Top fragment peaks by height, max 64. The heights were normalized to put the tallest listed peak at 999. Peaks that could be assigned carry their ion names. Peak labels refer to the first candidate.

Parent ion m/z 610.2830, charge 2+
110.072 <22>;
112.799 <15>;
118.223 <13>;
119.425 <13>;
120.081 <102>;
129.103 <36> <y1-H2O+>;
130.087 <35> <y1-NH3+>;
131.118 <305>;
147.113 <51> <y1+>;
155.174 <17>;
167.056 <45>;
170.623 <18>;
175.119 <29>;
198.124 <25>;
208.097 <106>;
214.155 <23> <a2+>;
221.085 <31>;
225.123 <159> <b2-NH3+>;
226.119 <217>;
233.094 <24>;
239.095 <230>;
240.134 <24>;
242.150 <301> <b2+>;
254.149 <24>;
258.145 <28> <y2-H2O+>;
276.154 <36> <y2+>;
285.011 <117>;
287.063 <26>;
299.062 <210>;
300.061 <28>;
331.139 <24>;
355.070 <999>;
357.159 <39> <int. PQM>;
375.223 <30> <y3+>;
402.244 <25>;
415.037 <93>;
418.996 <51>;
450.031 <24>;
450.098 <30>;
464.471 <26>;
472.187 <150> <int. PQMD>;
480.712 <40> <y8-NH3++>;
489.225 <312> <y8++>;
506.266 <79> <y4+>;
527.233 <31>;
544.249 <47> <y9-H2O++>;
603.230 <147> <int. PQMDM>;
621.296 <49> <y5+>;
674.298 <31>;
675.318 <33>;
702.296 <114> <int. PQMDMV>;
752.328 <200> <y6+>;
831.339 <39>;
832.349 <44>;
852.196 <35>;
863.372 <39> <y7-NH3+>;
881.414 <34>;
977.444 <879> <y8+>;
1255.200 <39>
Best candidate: IQPQMDMVEK at M+1
Match probability: 90%
Modifications: none | Intensity explained: 47% | Taxon: Homo sapiens | Order taken from the database: I1-Q2, P3-Q4

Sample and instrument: This one is from Homo sapiens. Proteins were proteolysed with trypsin. Fragmentation mode: HCD.